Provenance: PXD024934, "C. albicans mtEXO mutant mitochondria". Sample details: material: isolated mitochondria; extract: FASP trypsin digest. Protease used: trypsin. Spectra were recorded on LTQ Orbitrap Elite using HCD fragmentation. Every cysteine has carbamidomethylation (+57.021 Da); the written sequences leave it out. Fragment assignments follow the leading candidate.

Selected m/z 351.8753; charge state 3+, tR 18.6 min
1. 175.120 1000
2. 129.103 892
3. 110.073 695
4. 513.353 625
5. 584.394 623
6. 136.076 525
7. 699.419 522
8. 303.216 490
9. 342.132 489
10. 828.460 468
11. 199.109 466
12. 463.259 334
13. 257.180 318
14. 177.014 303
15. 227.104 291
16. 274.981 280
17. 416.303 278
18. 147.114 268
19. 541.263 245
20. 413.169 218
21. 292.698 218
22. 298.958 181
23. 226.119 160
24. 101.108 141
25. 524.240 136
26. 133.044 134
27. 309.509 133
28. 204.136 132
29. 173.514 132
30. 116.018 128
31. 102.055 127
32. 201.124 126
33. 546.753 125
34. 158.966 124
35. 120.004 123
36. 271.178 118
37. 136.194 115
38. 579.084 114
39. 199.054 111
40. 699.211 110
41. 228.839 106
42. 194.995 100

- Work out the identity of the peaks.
  175.120 → y1
513.353 → y4
584.394 → y5
699.419 → y6
303.216 → y2
342.132 → internal-PED
828.460 → y7
463.259 → y8 2+
257.180 → y4 2+
227.104 → b4-NH3 2+
416.303 → y3
541.263 → b5
413.169 → internal-PEDA
292.698 → y5 2+
101.108 → a1
524.240 → b5-NH3
102.055 → imm(E)

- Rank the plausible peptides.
  KPEDAPIKR
Estimated confidence: very strong, 99%